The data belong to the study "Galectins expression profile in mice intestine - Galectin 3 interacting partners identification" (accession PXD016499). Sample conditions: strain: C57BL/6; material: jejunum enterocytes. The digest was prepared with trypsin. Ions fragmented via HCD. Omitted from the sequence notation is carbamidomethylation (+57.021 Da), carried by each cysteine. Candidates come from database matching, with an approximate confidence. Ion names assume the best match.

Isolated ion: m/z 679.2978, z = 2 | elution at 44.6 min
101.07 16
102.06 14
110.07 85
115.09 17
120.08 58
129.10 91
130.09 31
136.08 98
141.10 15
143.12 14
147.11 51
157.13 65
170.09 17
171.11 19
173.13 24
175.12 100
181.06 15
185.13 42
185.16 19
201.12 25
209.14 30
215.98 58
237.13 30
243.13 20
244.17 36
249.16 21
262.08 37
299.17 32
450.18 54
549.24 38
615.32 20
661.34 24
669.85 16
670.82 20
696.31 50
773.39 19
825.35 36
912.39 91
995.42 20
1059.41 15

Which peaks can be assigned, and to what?
y1 (175.12); y3 (450.18); y4 (549.24); y5 (696.31); y6 (825.35); y7 (912.39); y8 (1059.41); b2 (185.13); b3 (299.17); y8-CH4SO (995.42); a2 (157.13); E immonium (102.06); F immonium (120.08)

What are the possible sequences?
ALNM[Oxidation]SEFVCDR
How sure: secure
Other contenders: none in contention

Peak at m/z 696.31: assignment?
The m/z 696.31 peak is y5, meaning the last 5 residues (FVCDR), charge 1+.

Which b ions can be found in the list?
b2 and b3.